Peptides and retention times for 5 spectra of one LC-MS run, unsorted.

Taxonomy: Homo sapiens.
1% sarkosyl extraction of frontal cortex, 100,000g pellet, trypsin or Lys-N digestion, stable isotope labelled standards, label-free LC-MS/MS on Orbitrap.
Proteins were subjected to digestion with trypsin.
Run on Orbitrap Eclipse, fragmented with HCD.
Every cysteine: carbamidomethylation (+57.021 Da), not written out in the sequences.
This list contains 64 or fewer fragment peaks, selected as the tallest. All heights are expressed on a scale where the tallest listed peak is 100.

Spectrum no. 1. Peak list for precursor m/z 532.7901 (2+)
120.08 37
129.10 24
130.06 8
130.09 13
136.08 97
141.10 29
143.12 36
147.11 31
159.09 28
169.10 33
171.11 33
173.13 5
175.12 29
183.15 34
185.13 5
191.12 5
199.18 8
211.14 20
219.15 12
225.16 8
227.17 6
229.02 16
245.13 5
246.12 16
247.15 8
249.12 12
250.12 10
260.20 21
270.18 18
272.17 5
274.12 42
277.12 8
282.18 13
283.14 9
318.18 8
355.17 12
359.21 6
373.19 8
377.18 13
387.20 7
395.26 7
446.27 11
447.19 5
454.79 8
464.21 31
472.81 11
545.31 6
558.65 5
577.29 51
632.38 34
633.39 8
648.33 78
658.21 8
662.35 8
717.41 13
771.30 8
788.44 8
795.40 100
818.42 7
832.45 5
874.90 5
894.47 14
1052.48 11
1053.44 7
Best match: GLVFAISSDR - 0.99
Fragment assignments: y7 at 795.40 | y6 at 648.33 | y5 at 577.29 | imm(F) at 120.08 | a2 at 143.12 | b2 at 171.11 | y4 at 464.21 | y1 at 175.12 | b3 at 270.18 | y8 at 894.47 | y3 at 377.18 | internal VFA at 318.18
RT (min): 69.5

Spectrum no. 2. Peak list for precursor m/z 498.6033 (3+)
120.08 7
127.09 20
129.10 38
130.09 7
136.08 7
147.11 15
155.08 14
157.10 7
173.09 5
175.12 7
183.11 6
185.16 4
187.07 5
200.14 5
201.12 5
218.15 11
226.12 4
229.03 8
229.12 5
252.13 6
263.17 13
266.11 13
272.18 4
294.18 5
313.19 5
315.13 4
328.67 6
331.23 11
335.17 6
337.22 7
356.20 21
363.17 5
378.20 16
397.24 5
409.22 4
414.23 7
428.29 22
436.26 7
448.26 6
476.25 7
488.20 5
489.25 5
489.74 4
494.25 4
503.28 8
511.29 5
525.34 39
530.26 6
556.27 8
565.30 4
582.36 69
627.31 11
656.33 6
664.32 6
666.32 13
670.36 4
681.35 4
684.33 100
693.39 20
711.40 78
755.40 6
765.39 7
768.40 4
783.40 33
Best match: GPSKGEAGVEGPPLAK - 0.99
Fragment assignments: b8 at 684.33 | y7 at 711.40 | y6 at 582.36 | y5 at 525.34 | y1-H2O at 129.10 | b9 at 783.40 | y4 at 428.29 | a2 at 127.09 | y7-H2O at 693.39 | y1 at 147.11 | b2 at 155.08 | y5^2+ at 263.17 | b8-H2O at 666.32 | b7 at 627.31 | y2 at 218.15 | y3 at 331.23 | b6 at 556.27 | b9-H2O at 765.39 | internal GV at 157.10 | y1-NH3 at 130.09 | internal GPP at 252.13 | a8 at 656.33 | internal PSK at 313.19 | internal GE at 187.07 | y2-H2O at 200.14 | internal VE at 229.12 | y2-NH3 at 201.12 | b5-H2O at 409.22 | internal GEAG at 315.13 | y14^2+ at 670.36
RT (min): 31.7

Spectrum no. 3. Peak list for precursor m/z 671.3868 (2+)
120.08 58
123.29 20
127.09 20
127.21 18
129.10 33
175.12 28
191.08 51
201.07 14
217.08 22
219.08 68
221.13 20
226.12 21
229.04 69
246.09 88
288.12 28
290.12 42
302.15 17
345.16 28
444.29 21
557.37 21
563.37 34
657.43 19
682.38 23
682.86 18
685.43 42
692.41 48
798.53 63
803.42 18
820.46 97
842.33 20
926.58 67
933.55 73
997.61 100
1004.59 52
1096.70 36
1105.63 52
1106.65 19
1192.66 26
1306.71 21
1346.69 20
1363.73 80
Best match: MNVAQLQLVLGR - 0.99
Fragment assignments: y9 at 997.61 | b2 at 246.09 | y8 at 926.58 | y7 at 798.53 | y6 at 685.43 | y10 at 1096.70 | b3 at 345.16 | y1 at 175.12 | y5 at 557.37 | y4 at 444.29
RT (min): 90.0

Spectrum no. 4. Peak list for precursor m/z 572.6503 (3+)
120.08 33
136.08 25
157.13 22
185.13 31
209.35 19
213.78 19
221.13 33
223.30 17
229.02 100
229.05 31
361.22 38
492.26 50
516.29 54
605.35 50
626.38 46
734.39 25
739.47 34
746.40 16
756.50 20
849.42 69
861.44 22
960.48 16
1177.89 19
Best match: KLVVGELQDELMSVR - 0.99
Fragment assignments: y7 at 849.42 | y5 at 605.35 | y4 at 492.26 | b6 at 626.38 | y3 at 361.22 | b7 at 739.47 | y6 at 734.39
RT (min): 82.3

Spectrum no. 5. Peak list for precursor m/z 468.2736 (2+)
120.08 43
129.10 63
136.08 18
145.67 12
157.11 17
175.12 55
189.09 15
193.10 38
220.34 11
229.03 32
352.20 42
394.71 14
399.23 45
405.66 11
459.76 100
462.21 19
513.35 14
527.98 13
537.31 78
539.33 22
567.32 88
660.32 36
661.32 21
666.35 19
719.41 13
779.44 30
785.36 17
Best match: RLEPAPPR - 0.99
Fragment assignments: parent-NH3^2+ at 459.76 | b5 at 567.32 | y5 at 537.31 | y1 at 175.12 | b3 at 399.23 | y3-NH3 at 352.20 | y7 at 779.44 | a5 at 539.33 | y6 at 666.35 | y1-H2O at 157.11
RT (min): 23.2